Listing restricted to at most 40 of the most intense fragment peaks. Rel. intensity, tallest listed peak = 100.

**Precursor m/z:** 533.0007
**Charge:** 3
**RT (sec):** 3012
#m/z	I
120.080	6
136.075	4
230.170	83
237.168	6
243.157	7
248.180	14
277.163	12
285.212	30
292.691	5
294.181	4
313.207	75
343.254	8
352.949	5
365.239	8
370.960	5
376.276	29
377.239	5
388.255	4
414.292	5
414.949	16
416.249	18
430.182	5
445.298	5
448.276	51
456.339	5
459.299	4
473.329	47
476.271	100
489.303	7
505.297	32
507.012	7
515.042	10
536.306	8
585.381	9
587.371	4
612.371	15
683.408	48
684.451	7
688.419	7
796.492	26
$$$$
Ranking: {"[TMT6plex]-WPVALITNPK[TMT6plex]": "99%"}
PTMs: a TMT 6/10/11-plex tag on the N-terminus and a TMT 6/10/11-plex tag on K10 | Monoisotopic mass: 1595.9805 Da | Bond coverage: 8 of 9 | Neutral mass: 1595.980 Da | Order not shown by the fragments: P2-V3
What each peak is:
230.17	cleaved tag
683.41	b4
473.33	y2
376.28	y1
796.49	b5
416.25	b1
612.37	b3
688.42	y4
237.17	y2++
587.37	y3
388.26	a1

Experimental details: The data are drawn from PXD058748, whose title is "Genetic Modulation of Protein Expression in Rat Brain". The sample was obtained from Rattus norvegicus. The peptides come from proteins digested with trypsin. The instrument in this experiment was Orbitrap Fusion; ions were fragmented by HCD.